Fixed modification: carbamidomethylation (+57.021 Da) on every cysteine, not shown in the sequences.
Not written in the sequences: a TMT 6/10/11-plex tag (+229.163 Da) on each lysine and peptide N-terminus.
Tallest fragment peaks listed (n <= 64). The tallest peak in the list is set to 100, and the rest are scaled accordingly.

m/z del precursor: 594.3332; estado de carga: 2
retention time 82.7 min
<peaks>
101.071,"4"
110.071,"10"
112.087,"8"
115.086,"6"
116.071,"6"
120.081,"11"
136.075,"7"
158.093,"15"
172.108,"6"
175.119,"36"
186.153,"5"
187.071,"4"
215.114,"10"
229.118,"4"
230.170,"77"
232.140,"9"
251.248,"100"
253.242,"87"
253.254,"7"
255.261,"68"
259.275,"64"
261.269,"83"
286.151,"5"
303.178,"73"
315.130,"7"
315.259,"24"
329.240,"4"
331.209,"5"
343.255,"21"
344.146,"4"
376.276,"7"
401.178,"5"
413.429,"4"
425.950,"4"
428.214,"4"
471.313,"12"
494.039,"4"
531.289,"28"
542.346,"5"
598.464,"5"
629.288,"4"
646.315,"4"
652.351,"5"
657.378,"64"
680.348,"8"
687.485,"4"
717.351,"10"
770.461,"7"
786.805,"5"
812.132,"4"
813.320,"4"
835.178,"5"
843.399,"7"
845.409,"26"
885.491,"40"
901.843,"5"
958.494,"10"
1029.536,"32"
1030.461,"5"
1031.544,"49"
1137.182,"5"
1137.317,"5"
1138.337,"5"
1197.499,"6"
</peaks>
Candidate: IQADIDAGR 99%
Modifications: only the fixed ones; Molecular formula: C47[13C]4H87N14[15N]O17; Monoisotopic mass: 1186.6509 Da; Precursor mass error: +0.8 ppm; Matched intensity: 43%; Bond coverage: 8 of 8; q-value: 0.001; Protein: Nesprin-1 (MGAL_10B092269, A0A8B6GHV0); Location: 1303-1311; Stretches of unproven order: none
Fragment assignments: {"immonium Q": 101.071, "immonium R-NH3": 112.087, "y1-NH3": 158.093, "y1": 175.119, "y2-NH3": 215.114, "cleaved tag": 230.170, "y2": 232.140, "y3-NH3": 286.151, "y3": 303.178, "int QAD": 315.130, "a1": 315.259, "b1": 343.255, "int DID": 344.146, "y4-NH3": 401.178, "int QADI": 428.214, "b2": 471.313, "y5": 531.289, "b3": 542.346, "y6-NH3": 629.288, "y6": 646.315, "b4": 657.378, "y7": 717.351, "b5": 770.461, "y8": 845.409, "b6": 885.491}

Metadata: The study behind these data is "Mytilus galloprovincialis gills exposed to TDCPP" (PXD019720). The biological source of the sample is Mytilus galloprovincialis. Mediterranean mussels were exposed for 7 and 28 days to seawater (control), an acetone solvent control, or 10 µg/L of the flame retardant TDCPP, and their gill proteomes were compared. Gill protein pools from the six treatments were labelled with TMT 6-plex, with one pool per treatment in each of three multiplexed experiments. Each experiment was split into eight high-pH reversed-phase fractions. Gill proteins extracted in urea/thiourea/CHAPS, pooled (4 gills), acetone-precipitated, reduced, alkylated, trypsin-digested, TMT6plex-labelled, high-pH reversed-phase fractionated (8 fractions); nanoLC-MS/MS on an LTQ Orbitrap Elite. Protease for the digest: trypsin. Instrument for these spectra: LTQ Orbitrap Elite.